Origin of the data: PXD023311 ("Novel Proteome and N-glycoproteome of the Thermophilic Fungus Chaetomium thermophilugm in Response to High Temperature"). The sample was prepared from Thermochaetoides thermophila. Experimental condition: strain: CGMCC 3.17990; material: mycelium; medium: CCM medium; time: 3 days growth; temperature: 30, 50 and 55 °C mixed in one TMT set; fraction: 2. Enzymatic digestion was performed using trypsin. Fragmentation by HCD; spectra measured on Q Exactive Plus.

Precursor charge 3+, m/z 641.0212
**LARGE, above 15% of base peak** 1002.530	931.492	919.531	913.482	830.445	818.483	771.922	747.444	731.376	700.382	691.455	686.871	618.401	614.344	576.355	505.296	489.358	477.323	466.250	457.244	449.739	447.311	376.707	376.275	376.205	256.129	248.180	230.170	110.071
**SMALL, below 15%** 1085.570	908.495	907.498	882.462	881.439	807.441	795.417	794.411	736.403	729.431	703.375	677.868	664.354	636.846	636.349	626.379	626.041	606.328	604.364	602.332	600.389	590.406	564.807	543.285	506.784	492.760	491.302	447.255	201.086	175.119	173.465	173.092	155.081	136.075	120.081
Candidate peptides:
- (tmt)-VQ(deam)SGEVTATAEEIK(tmt) [strong, 95%]
Modifications: a TMT 6/10/11-plex tag on the N-terminus, deamidation on Q2 and a TMT 6/10/11-plex tag on K14
Explained intensity: 48%
Organism: Chaetomium thermophilum
Measured neutral mass: 1920.042 Da
Fragment ions:
y1 376.275
y2 489.358
y3 618.401
y4 747.444
y5 818.483
y6 919.531
b4 602.332
b5 731.376
b6 830.445
b7 931.492
b8 1002.530
y3-H2O 600.389
y4-H2O 729.431
b7-H2O 913.482
b9-H2O 1085.570
TA-H2O internal 155.081
TA internal 173.092
AE internal 201.086
whole tag 230.170